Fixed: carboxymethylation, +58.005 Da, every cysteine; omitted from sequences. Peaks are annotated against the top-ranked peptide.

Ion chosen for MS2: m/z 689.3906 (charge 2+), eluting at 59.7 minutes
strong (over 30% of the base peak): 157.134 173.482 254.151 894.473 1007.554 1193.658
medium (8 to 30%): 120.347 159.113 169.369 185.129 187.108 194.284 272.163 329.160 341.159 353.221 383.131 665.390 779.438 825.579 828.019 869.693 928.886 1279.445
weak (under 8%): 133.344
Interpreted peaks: {"665.390": "y5", "779.438": "y6", "894.473": "y7", "1007.554": "y8", "1193.658": "y10", "185.129": "b2", "272.163": "b3", "254.151": "b3-H2O", "353.221": "b4-H2O", "157.134": "a2", "159.113": "internal SV-CO", "187.108": "internal SV"}
Shortlist:
1) ALSVLDNYLLTR (prob. 0.99)
Molecular formula: C62H104N16O19
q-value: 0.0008
Species: Mytilus edulis
Measured neutral mass: 1376.767 Da
Stretches of unproven order: A1-L2, Y8-R12

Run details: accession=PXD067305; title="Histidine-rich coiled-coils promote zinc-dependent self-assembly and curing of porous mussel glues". Origin (species): Mytilus edulis. The sample was digested using trypsin. Data were collected on Orbitrap Fusion.